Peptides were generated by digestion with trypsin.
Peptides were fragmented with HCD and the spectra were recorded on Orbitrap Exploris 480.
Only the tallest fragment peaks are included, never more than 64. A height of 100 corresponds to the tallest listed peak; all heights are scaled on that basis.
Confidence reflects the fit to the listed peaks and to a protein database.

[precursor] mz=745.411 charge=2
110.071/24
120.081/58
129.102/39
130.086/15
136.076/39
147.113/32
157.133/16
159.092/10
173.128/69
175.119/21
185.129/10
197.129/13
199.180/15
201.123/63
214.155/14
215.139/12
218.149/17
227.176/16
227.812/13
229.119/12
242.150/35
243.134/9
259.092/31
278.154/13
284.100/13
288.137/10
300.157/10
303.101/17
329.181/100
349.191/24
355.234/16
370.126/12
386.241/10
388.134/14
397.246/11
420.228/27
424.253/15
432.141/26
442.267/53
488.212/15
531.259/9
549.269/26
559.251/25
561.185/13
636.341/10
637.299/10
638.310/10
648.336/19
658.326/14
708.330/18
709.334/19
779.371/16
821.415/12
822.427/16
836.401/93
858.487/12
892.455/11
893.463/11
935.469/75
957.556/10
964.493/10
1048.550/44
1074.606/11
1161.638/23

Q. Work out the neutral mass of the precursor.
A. Mass (neutral) 1488.807 Da, computed as (m/z − 1.00728) × 2.

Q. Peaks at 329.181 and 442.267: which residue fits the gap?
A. Gap 113.086: leucine or isoleucine (L/I), residue mass 113.084.

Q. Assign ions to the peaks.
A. 329.181 -> b3, 836.401 -> y8, 935.469 -> y9, 173.128 -> a2, 201.123 -> b2, 442.267 -> b4, 1048.550 -> y10, 129.102 -> y1-18, 242.150 -> int LQ, 147.113 -> y1, 420.228 -> y4, 549.269 -> y5, 349.191 -> y3, 1161.638 -> y11, 648.336 -> y6, 355.234 -> int LQL, 779.371 -> y7, 227.176 -> int LL, 199.180 -> int LL-28, 424.253 -> b4-18, 130.086 -> y1-17, 214.155 -> int LQ-28, 278.154 -> y2, 229.119 -> int VE, 288.137 -> int VGM, 300.157 -> int VEA, 636.341 -> y12-18^2, 531.259 -> y5-18

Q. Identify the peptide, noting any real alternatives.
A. SLQLLVGMVEAAMK (99%)

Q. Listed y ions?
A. y1, y2, y3, y4, y5, y6, y7, y8, y9, y10 and y11.